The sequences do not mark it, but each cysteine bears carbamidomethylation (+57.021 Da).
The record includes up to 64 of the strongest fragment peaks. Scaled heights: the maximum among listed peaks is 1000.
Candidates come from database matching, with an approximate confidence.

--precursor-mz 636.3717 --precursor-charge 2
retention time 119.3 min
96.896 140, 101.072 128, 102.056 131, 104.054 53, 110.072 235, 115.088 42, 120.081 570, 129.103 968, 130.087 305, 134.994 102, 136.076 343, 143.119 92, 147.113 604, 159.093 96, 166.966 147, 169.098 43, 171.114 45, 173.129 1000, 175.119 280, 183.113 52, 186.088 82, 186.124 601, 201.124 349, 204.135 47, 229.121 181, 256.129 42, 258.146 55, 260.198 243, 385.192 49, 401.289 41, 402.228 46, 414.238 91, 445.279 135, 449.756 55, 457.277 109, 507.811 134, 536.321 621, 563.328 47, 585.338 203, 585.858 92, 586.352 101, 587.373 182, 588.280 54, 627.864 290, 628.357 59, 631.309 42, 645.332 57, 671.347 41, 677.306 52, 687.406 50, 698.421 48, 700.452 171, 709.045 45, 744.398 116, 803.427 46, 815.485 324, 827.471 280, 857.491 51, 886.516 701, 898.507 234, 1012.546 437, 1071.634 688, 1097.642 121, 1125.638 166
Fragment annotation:
y1	147.11
y2	260.20
y4	445.28
y6	687.41
b5	585.34
b6	698.42
b7	827.47
b7^2	414.24
b8	898.51
b8^2	449.76
b9	1012.55
b10	1125.64
b10^2	563.33
y1-H2O	129.10
y1-NH3	130.09
a10	1097.64
precursor-NH3^2	627.86
imm. E	102.06
First choice: RSLLDLEANIK
Conf.: 0.99
Lower-ranked matches: none
Elemental formula: C55H98N16O18; Calculated mass: 1270.7245 Da; Mass error: +3.4 ppm; Share of listed intensity explained: 34%; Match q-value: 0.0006; Protein: 2-Hydroxyacid oxidase 2 (Hao2, Q9NYQ2); Residues: 170-180; Precursor neutral mass: 1270.729 Da; Residues whose order the peaks leave open: R1-D5

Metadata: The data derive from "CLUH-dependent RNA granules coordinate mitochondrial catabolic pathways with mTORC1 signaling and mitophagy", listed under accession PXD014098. Organism: Mus musculus. The study asks how the mRNA-binding protein CLUH organises mitochondrial metabolism in liver cells in response to nutrients. Label-free proteomics compared primary hepatocytes from liver-specific Cluh knockout mice and wild-type littermates, under basal glucose-rich medium and after 2 h of HBSS starvation. Sample details: material: primary hepatocytes; genotype: liver-specific Cluh knockout. Enzyme used for proteolysis: trypsin. Setup: Q Exactive, HCD.